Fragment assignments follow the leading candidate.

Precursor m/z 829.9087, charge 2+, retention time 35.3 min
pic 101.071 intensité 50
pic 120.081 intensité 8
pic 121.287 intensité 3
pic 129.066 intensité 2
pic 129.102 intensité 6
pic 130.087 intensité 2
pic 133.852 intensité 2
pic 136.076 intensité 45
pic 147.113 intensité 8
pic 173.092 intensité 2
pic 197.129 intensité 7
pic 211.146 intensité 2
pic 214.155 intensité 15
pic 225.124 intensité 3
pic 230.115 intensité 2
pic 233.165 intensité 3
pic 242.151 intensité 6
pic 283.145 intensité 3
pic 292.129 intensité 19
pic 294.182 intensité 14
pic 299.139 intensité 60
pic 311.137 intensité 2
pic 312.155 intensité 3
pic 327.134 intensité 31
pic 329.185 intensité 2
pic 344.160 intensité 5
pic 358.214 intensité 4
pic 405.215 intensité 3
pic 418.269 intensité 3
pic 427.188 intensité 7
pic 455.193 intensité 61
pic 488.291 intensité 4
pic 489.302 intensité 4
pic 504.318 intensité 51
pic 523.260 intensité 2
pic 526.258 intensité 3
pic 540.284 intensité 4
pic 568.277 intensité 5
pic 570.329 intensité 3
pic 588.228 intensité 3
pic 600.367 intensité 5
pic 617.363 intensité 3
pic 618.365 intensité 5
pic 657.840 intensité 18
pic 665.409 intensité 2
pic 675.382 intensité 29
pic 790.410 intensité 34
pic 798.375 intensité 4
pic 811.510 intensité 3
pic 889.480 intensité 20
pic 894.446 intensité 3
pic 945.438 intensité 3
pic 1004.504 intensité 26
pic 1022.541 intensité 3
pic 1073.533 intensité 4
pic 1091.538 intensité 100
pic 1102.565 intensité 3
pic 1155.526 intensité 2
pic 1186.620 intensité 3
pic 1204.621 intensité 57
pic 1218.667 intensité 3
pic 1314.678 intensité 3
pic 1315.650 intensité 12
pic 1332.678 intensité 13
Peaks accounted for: 147.113 -> y1 | 294.182 -> y2 | 504.318 -> y4 | 618.365 -> y5 | 675.382 -> y6 | 790.410 -> y7 | 889.480 -> y8 | 1004.504 -> y9 | 1091.538 -> y10 | 1204.621 -> y11 | 1332.678 -> y12 | 327.134 -> b2 | 455.193 -> b3 | 568.277 -> b4 | 129.102 -> y1-18 | 130.087 -> y1-17 | 1073.533 -> y10-18 | 1186.620 -> y11-18 | 1314.678 -> y12-18 | 1315.650 -> y12-17 | 657.840 -> y12-18^2+ | 299.139 -> a2 | 540.284 -> a4 | 211.146 -> internal-PL | 214.155 -> internal-QI-28 | 242.151 -> internal-QI | 292.129 -> internal-YQ | 329.185 -> internal-QIS | 358.214 -> internal-PLF | 405.215 -> internal-YQI | 101.071 -> immonium Q | 120.081 -> immonium F | 136.076 -> immonium Y
Peptide call: YYQISN(deam)VDGNPLFK - confident, 99%
Elemental formula: C77H111N17O24
Explained intensity: 88%
Bonds covered: 11 of 13
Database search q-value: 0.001
Source protein: Uncharacterized protein (Celly_3105, F0RDW7)
Location: 49-62
Measured neutral mass: 1657.803 Da
Residues whose order the peaks leave open: P11-L12

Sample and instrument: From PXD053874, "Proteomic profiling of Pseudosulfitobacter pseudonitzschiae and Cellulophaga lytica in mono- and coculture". Organisms in this study: Cellulophaga lytica and Pseudosulfitobacter pseudonitzschiae. Sample conditions: material: cells from agar colonies; medium: RMAR agar (1.2% agar). Protease used: trypsin. How were the spectra acquired? On Orbitrap Exploris 480, using HCD.